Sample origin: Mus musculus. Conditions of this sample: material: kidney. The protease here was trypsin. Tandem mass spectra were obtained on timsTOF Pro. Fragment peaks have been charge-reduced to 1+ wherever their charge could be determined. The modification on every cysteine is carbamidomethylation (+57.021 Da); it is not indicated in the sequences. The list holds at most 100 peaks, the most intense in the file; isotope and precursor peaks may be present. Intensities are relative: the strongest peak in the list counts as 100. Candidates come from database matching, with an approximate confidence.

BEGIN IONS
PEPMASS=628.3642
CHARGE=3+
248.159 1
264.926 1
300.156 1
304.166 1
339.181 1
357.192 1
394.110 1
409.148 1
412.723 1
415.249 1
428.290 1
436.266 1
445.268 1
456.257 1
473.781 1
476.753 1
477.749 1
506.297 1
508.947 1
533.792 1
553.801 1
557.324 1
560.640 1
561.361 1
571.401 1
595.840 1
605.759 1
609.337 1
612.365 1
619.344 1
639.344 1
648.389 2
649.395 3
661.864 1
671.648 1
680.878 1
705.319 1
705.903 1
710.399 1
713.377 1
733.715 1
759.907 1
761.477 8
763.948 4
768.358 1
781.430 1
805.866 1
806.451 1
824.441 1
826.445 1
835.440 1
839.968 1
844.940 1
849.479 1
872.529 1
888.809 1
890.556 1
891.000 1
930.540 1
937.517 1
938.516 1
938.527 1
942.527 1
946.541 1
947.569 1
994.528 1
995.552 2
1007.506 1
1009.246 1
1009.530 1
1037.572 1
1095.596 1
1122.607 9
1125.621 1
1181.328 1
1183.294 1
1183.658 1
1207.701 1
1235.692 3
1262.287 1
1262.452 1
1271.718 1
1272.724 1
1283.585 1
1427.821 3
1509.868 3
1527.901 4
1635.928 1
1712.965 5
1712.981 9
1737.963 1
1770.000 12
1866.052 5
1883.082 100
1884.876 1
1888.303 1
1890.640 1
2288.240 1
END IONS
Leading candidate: LGWVRPDLGQLSK[+86.0368]VTK (85%) or anything else (15%)
Mods: hydroxyisobutyrylation on K13 | Monoisotopic mass: 1882.0676 Da | Error: +1.7 ppm | Share of listed intensity explained: 77% | Protein match: NADH dehydrogenase [ubiquinone] 1 alpha subcomplex subunit 8 (Ndufa8, Q9DCJ5) | Taxon: Mus musculus | Order not shown by the fragments: P6-D7, K13-V14, T15-K16
Peak annotations:
  248.159 y2
  561.361 y4
  648.389 y5
  761.477 y6
  445.268 y7 2+
  473.781 y8 2+
  1271.718 y11
  1427.821 y12
  763.948 y13 2+
  1712.965 y14
  1770.000 y15
  357.192 b3
  456.257 b4
  612.365 b5
  824.441 b7
  412.723 b7 2+
  937.517 b8
  1122.607 b10
  1235.692 b11
  661.864 b12 2+
  1635.928 b14
  436.266 y7-H2O 2+
  705.903 y12-NH3 2+
  1509.868 y13-NH3
  339.181 b3-H2O
  609.337 b11-H2O 2+
  1207.701 a11
  1883.082 p
  938.516 b8 iso1
  1272.724 y11 iso1